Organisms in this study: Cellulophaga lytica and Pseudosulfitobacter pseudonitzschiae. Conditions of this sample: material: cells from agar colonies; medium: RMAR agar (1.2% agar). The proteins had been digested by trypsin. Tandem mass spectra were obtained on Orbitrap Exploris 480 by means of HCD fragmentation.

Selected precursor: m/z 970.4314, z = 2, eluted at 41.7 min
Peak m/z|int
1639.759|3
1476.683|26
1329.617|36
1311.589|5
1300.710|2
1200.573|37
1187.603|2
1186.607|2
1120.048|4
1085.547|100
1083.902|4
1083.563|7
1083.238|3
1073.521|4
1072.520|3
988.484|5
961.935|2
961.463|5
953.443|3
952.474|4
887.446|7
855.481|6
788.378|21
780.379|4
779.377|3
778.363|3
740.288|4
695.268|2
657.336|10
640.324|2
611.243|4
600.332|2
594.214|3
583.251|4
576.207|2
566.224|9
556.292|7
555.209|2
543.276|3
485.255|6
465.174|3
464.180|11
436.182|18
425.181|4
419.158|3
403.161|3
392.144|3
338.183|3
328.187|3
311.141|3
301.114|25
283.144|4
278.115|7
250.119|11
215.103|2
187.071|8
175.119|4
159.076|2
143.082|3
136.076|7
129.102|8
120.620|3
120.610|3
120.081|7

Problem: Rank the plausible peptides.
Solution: GENYFEDPTVMTAFYR (confidence 99%)

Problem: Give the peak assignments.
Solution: 175.119 is y1, 338.183 is y2, 485.255 is y3, 556.292 is y4, 657.336 is y5, 788.378 is y6, 887.446 is y7, 988.484 is y8, 1085.547 is y9, 543.276 is y9++, 1200.573 is y10, 1329.617 is y11, 1476.683 is y12, 1639.759 is y13, 187.071 is b2, 301.114 is b3, 464.180 is b4, 611.243 is b5, 740.288 is b6, 1311.589 is y11-H2O, 594.214 is b5-NH3, 159.076 is a2, 436.182 is a4, 583.251 is a5, 250.119 is internal NY-CO, 278.115 is internal NY, 283.144 is internal YF-CO, 311.141 is internal YF, 392.144 is internal FED, 425.181 is internal NYF, 555.209 is internal YFED, 120.081 is immonium F, 136.076 is immonium Y

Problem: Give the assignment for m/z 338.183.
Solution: That's y2 at m/z 338.183, in other words the last 2 residues (YR), charge 1+.

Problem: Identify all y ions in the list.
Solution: y1, y2, y3, y4, y5, y6, y7, y8, y9, y10, y11, y12 and y13.